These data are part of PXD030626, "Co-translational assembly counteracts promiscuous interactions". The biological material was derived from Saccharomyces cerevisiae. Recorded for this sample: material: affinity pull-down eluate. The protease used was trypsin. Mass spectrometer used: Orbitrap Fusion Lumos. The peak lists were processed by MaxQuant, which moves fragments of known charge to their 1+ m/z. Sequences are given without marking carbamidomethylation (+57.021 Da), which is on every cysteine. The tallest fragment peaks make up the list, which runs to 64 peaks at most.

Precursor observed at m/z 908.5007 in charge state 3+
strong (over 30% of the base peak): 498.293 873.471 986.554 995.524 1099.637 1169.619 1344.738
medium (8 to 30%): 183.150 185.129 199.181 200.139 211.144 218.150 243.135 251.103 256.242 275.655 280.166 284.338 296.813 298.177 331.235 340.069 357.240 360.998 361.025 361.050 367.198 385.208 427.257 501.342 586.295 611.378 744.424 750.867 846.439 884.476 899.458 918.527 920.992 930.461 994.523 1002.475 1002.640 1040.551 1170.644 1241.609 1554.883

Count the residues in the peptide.
The peptide has 26 residues.

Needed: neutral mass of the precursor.
2722.480 Da, where the mass equals 3 times (m/z − 1.00728).

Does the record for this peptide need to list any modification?
Negative.

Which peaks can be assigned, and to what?
y2 +AK (218.15), y3 +L (331.24), y5 +GL (501.34), y7 +NE (744.42), y8 +E (873.47), y9 +I (986.55), y10 +L (1099.64), y13 +SSA (1344.74), y15 +PI (1554.88), b2 +IA (185.13), b4 +AE (385.21), b5 +I (498.29), b6 +L (611.38), b9 +SAD (884.48), b11 +VW (1169.62), y2-18 (200.14), b4-18 (367.20), internal PI-28 (183.15), internal PI (211.14), internal EI (243.14), internal PIS-18 (280.17), internal PIS (298.18), internal AEIL (427.26)

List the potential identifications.
IAAEILSADVWPISSALIENEGLLAK
Certainty: near certain

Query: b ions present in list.
b2, b4, b5, b6, b9 and b11.

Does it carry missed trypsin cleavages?
Zero missed sites.